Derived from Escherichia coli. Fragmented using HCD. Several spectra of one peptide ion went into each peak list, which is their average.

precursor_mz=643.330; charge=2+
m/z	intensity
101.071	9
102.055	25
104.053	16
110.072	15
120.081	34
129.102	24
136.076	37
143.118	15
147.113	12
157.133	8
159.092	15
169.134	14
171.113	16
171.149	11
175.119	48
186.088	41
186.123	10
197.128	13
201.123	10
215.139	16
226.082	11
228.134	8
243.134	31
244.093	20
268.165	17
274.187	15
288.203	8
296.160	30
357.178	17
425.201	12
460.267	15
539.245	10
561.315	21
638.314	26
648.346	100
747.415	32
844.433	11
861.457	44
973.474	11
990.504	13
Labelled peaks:
102.055: imm E
159.092: imm W
175.119: y1
215.139: internal LE-CO
226.082: internal EN-H2O
243.134: internal LE
244.093: internal EN
268.165: a3
274.187: y2
296.160: b3
357.178: internal LEN
425.201: b4
460.267: y3
539.245: b5
561.315: y4
638.314: b6
648.346: y5
747.415: y6
844.433: y7-NH3
861.457: y7
973.474: y8-NH3
990.504: y8
Peptide: Q(-17.03)ALENVSTWVR
ID confidence: 99%
Other contenders: none found
Residues the ladder does not order: Q1-L3